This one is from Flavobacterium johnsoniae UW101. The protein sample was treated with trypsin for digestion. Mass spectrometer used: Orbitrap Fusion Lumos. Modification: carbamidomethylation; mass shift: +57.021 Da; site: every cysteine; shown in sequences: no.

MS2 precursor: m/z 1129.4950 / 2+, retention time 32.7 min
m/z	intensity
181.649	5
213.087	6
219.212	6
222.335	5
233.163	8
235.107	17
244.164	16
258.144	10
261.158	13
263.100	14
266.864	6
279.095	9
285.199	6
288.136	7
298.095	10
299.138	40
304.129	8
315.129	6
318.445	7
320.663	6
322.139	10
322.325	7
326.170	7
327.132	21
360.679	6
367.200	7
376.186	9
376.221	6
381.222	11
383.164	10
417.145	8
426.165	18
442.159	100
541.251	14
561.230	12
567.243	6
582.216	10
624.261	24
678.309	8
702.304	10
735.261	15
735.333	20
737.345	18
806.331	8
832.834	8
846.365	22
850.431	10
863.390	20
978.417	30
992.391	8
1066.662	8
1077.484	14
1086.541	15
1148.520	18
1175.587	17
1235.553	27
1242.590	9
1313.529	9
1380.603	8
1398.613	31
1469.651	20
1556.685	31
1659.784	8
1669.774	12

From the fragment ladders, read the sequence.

Precursor neutral mass is 2256.975 Da (m/z 1129.4950, charge state 2+).

y ions read from the C-terminal end; the starting point is water plus a proton (19.018):
y2 244.164: +225.146 = maybe K + P; order not shown
y3 381.222: +137.058 = H
y4 541.251: +160.029 = C(+57.02)
y5 678.309: +137.058 = H
y6 735.333: +57.024 = G
y7 863.390: +128.057 = Q
y8 978.417: +115.027 = perhaps D
y9 1077.484: +99.067 = V
y10 1148.520: +71.036 = A
y11 1235.553: +87.033 = S
y12 1398.613: +163.060 = Y
y13 1469.651: +71.038 = A
y14 1556.685: +87.034 = S
y15 1669.774: +113.089 = L/I
Gap between the last y ion and the whole peptide (MH+): 588.21 = a gap of unknown composition

Reading from the N-terminal end, the b series starts at a proton (1.007):
b2 327.132: +326.125 = perhaps Y + Y
b3 442.159: +115.027 = D
b5 702.304: +260.145 = maybe F + L/I; order not shown

Joining the ladders at b 442.159 and y 1669.774: 147.06 = F

The steps fix [326.125 Da]DFLSAYSAV[115.027 Da]QGHCH[225.146 Da], where a mass stands for residues that they leave open. Mass does not tell L from I, so L stands for either.

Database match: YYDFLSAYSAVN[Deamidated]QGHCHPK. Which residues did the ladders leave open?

Gap 326.125 -> YY (326.127)
Gap 115.027 -> N[Deamidated] (115.027)
Gap 225.146 -> PK (225.148)
Total: 2256.990 Da calculated, 2256.975 Da from the precursor.

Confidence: very strong, 99%
Labelled peaks:
233.163  int(FL-28)
235.107  int(AY)
244.164  y2
258.144  int(SAV)
261.158  int(FL)
263.100  int(DF)
279.095  int(YD)
298.095  int(HC)
299.138  a2
304.129  int(SAY-18)
322.139  int(SAY)
327.132  b2
376.186  int(DFL)
381.222  y3
426.165  int(YDF)
442.159  b3
541.251  y4
678.309  y5
702.304  b5
735.333  y6
846.365  y7-17
863.390  y7
978.417  y8
1077.484  y9
1148.520  y10
1235.553  y11
1380.603  y12-18
1398.613  y12
1469.651  y13
1556.685  y14
1669.774  y15